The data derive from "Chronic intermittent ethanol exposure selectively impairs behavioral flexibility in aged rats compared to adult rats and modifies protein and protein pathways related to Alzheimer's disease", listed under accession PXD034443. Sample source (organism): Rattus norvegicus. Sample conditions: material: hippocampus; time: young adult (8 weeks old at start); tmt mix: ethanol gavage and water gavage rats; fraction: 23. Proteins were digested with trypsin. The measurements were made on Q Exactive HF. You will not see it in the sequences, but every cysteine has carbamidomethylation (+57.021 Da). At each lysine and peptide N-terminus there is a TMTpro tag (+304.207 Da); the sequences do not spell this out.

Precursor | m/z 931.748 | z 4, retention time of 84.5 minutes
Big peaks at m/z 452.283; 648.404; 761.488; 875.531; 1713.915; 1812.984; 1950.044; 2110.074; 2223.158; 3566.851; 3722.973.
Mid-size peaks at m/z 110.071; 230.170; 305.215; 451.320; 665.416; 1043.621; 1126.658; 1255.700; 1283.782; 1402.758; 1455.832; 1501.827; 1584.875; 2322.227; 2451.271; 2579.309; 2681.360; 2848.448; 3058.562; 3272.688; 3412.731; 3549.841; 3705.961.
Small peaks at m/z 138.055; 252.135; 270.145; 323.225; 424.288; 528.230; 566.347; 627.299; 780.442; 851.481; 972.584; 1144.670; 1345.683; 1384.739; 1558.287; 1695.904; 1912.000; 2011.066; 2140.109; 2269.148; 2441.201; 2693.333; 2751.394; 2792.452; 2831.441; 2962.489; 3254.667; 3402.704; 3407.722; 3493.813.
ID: FPVLNPATEEVICHVEEGDKADVDK - 80%; alternatively FPVINPATEEVICHVEEGDKADVDK - 15%
The I/L forms fit the peaks equally well.
What each peak is (top candidate):
875.531	b5
2110.074	y13
452.283	b1
1950.044	y12
2223.158	y14
1713.915	y10
761.488	b4
1812.984	y11
648.404	b3
451.320	y1
2681.360	y18
3272.688	y24
1283.782	y6
1455.832	y8
2322.227	y15
1255.700	b9-18
1043.621	b7
2451.271	y16
1402.758	b10
1126.658	b8-18
110.071	immonium H
665.416	y3
1584.875	y9
1501.827	b11
305.215	whole tag
3058.562	y22-18
1144.670	b8
528.230	internal PATEE
424.288	a1
566.347	y2
972.584	b6
2831.441	y20-18
252.135	internal PAT-18
780.442	y4
2011.066	b15
2140.109	b16
851.481	y5
2269.148	b17
1912.000	b14
1695.904	y10-18
2441.201	b19
1384.739	b10-18
627.299	internal PATEEV
3254.667	y24-18
270.145	internal PAT